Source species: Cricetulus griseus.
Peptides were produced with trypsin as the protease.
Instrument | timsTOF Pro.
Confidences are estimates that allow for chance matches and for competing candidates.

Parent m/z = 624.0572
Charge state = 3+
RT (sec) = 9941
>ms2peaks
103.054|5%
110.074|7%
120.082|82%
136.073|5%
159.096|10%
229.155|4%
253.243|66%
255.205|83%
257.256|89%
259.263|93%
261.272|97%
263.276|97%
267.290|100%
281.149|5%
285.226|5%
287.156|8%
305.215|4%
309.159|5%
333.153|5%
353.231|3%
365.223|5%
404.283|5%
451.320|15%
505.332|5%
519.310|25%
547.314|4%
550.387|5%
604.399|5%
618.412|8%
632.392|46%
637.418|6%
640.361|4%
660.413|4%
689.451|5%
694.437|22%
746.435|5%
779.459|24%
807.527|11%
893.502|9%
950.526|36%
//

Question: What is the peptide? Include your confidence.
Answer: (tmtpro)-VDLFNGLLGSVK(tmtpro) (90%)

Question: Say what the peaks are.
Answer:
m/z 451.32: y1
m/z 550.39: y2
m/z 637.42: y3
m/z 694.44: y4
m/z 807.53: y5
m/z 404.28: b1
m/z 519.31: b2
m/z 632.39: b3
m/z 779.46: b4
m/z 893.50: b5
m/z 950.53: b6
m/z 604.40: a3
m/z 120.08: immonium F
m/z 305.22: tag ion

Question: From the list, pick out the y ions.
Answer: y1, y2, y3, y4 and y5.

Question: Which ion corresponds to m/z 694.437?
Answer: The m/z 694.437 peak is y4, meaning the last 4 residues (GSVK), charge 1+.

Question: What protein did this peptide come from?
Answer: Macrophage-stimulating protein receptor (Mst1r, A0A9J7FX84), residues 439 to 450; the same sequence is also encoded elsewhere (other genes: 2).